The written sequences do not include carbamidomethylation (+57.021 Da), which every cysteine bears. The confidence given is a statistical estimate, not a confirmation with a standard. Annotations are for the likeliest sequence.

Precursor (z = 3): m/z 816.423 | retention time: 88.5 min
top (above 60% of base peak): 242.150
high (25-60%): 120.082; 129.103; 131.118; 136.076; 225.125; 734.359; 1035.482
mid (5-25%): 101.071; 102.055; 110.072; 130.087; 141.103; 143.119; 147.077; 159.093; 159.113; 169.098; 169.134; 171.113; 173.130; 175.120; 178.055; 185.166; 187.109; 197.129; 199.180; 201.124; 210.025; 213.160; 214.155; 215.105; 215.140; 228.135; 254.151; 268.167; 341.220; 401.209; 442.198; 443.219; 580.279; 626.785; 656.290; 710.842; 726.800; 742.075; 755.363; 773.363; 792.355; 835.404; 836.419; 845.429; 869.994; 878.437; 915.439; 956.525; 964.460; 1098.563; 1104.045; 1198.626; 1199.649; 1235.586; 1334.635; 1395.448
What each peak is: 443.219 [y4], 580.279 [y5], 734.359 [y7], 835.404 [y8], 964.460 [y9], 1035.482 [y10], 1235.586 [y12], 242.150 [b2], 341.220 [b3], 915.439 [b9], 201.124 [y2-H2O], 225.125 [b2-NH3], 214.155 [a2], 101.071 [imm(Q)], 102.055 [imm(E)], 110.072 [imm(H)]
Best hit: LQVDSASVDVVVSLAETPGHHSSL
Estimated confidence: 90%
Mods: none
Elemental formula: C105H171N29O38
Intensity explained: 36%
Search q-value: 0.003
Peptide ends: one end was not made by the enzyme
Order not fixed by the main ion series: L1-Q2, D4-D9, S13-L14, P18-G19, H21-L24

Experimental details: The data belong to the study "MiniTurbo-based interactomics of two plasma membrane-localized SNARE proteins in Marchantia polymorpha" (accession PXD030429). In terms of species, the sample is from Marchantia polymorpha. Digestion protease: trypsin. The mass spectrometer used was Q Exactive, with HCD as the fragmentation method.